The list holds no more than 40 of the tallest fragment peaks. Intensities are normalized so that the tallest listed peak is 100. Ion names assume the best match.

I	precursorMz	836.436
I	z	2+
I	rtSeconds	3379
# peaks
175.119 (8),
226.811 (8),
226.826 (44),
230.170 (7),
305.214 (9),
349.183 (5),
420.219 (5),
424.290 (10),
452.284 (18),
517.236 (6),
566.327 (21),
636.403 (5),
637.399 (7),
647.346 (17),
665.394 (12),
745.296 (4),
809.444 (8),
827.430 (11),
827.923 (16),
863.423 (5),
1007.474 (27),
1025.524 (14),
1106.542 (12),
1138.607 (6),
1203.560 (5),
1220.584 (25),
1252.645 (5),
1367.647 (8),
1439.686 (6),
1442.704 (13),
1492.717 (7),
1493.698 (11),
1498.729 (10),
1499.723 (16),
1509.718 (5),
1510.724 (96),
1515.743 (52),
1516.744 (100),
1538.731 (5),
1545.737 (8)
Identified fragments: 175.119 -> y1 | 305.214 -> intact tag | 349.183 -> y3 | 420.219 -> y4 | 424.290 -> a1 | 452.284 -> b1 | 517.236 -> y5-NH3 | 566.327 -> b2 | 637.399 -> a3 | 647.346 -> y6 | 665.394 -> b3 | 809.444 -> b5 | 827.430 -> parent-H2O²⁺ | 827.923 -> parent-NH3²⁺ | 863.423 -> y8 | 1007.474 -> y10 | 1025.524 -> b7 | 1106.542 -> y11 | 1138.607 -> b8 | 1203.560 -> y12-NH3 | 1220.584 -> y12 | 1252.645 -> b9
Best candidate: [+304.2071]-FNVGSSELNASSR
Confidence: confident
Modifications: a TMTpro tag on the N-terminus; Chemical formula: C64[13C]7H115N19[15N]2O25; Calculated mass: 1670.8549 Da; Explained intensity: 38%; Bond coverage: 9 of 12; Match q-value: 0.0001; From protein: OmpA-like domain-containing protein (B9G79_16470, A0A1Z3NC55); Order not shown by the fragments: G4-S5, S6-E7

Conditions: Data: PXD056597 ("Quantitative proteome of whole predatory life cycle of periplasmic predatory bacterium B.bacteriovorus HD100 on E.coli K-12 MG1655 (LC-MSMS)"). Material from Bdellovibrio bacteriovorus HD100 was analysed. Experimental condition: strain: HD100 and K-12 MG1655; material: cell pellet; genotype: wild type; medium: Ca/HEPES buffer. Digested with trypsin. Source instrument: Orbitrap Fusion Lumos.